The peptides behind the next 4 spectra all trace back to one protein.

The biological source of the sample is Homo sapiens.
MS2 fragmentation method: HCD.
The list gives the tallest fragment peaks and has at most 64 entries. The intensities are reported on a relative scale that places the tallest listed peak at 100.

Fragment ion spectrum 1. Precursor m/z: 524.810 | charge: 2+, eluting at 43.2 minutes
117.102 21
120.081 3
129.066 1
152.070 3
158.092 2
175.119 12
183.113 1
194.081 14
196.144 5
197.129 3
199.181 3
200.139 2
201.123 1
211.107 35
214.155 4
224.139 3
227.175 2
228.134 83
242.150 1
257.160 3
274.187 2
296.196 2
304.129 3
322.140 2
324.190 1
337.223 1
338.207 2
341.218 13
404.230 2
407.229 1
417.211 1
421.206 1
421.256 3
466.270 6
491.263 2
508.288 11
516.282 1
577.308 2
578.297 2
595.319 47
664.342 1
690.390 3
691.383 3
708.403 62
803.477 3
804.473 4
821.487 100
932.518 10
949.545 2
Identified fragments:
immonium F: 120.081
y(1)-NH3: 158.092
y(1): 175.119
internal LS-H2O: 183.113
internal IL-CO: 199.181
a(2): 200.139
internal LS: 201.123
b(2)-NH3: 211.107
internal QI-CO: 214.155
internal IL: 227.175
b(2): 228.134
internal QI: 242.150
y(2)-NH3: 257.160
y(2): 274.187
internal SSF-H2O: 304.129
internal SSF: 322.140
b(3)-NH3: 324.190
b(3): 341.218
y(3)-NH3: 404.230
internal SSFV: 421.206
y(3): 421.256
y(8)-H2O^2: 466.270
y(4)-NH3: 491.263
y(4): 508.288
y(5)-H2O: 577.308
y(5)-NH3: 578.297
y(5): 595.319
y(6)-H2O: 690.390
y(6)-NH3: 691.383
y(6): 708.403
y(7)-H2O: 803.477
y(7): 821.487
y(8)-NH3: 932.518
y(8): 949.545
Matches:
  VQILSSFVR, 0.99

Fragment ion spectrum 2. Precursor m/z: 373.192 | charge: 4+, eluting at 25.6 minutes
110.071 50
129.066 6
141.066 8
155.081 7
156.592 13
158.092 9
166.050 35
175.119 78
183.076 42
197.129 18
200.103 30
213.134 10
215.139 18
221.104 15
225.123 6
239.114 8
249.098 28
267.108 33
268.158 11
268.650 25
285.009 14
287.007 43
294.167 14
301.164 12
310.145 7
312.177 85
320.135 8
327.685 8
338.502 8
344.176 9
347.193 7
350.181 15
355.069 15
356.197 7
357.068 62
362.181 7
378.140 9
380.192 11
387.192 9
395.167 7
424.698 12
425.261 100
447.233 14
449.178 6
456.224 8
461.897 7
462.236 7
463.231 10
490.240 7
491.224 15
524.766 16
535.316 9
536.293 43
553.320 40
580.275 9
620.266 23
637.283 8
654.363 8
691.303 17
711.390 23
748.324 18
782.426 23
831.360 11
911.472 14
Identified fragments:
immonium H: 110.071
internal AG: 129.066
y(2)^2: 156.592
y(1)-NH3: 158.092
y(1): 175.119
b(2)-NH3: 183.076
b(2): 200.103
y(3)^2: 213.134
internal EH-CO: 239.114
internal EH-H2O: 249.098
internal EH: 267.108
y(4)-NH3^2: 268.650
y(2)-H2O: 294.167
y(2): 312.177
y(5)^2: 327.685
y(6)-H2O^2: 347.193
y(9)^3: 350.181
y(6)^2: 356.197
internal LEH-H2O: 362.181
internal LEH: 380.192
internal HEAG: 395.167
y(3): 425.261
y(8)-H2O^2: 447.233
y(9)^2: 524.766
y(4)-NH3: 536.293
y(4): 553.320
y(5): 654.363
b(6)-NH3: 691.303
y(6): 711.390
y(7): 782.426
y(8): 911.472
Matches:
  AQLEHEAGTQLHR, 0.99

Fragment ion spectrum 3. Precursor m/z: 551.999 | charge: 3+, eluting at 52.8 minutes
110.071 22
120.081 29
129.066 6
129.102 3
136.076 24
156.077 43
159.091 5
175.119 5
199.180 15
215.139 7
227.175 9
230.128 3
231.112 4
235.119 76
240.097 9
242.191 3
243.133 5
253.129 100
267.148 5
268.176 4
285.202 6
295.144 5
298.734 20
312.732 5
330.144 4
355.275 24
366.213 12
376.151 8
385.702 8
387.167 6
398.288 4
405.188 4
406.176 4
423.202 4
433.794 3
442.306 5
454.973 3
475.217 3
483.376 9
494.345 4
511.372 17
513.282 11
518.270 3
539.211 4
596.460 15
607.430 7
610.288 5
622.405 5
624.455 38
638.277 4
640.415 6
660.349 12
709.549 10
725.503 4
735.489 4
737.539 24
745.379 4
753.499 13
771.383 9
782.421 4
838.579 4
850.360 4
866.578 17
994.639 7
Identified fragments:
immonium H: 110.071
immonium F: 120.081
y(1): 156.077
internal IL-CO: 199.180
internal LE-CO: 215.139
internal IL: 227.175
y(2)-H2O: 235.119
internal LE: 243.133
y(2): 253.129
internal FF-CO: 267.148
b(2)-NH3: 268.176
b(2): 285.202
internal FF: 295.144
b(5)^2: 312.732
y(3): 366.213
b(3): 398.288
internal QFF: 423.202
b(7)^2: 433.794
a(4): 483.376
b(4)-NH3: 494.345
b(4): 511.372
y(4): 513.282
a(5): 596.460
b(5)-NH3: 607.430
b(5): 624.455
y(5): 660.349
a(6): 709.549
b(6): 737.539
y(6)-NH3: 771.383
b(7): 866.578
b(8): 994.639
Matches:
  KRILLLEQFFLPH, 0.99

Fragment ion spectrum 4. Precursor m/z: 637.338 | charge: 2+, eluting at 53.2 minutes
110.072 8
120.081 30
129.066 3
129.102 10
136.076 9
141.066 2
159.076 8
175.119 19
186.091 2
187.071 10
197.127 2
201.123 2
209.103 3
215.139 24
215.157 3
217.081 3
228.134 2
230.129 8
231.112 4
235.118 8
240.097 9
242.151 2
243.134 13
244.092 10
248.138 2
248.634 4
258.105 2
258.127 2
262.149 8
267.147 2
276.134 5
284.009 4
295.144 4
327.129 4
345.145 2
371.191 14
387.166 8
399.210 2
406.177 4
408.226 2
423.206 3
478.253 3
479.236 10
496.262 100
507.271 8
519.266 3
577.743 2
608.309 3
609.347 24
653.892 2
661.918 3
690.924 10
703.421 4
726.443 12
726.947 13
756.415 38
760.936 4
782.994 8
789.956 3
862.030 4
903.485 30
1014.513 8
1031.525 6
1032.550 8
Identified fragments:
immonium H: 110.072
immonium F: 120.081
y(1): 175.119
a(2): 215.139
internal PH: 235.118
b(2): 243.134
internal QF-CO: 248.138
y(2): 262.149
internal FF-CO: 267.147
internal QF: 276.134
internal FF: 295.144
b(3): 371.191
y(3): 399.210
internal FFL: 408.226
internal QFF: 423.206
y(4)-H2O: 478.253
y(4)-NH3: 479.236
y(4): 496.262
y(8)-H2O^2: 507.271
y(5): 609.347
y(6): 756.415
y(7): 903.485
y(8)-NH3: 1014.513
Matches:
  LEQFFLPHSR, 0.99

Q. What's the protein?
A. Peroxisomal sarcosine oxidase (PIPOX, Q9P0Z9).

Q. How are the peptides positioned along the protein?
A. KRILLLEQFFLPH (31-43), LEQFFLPHSR (36-45), AQLEHEAGTQLHR (76-88), VQILSSFVR (295-303).

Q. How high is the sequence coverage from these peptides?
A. 37 of its 390 residues (9%).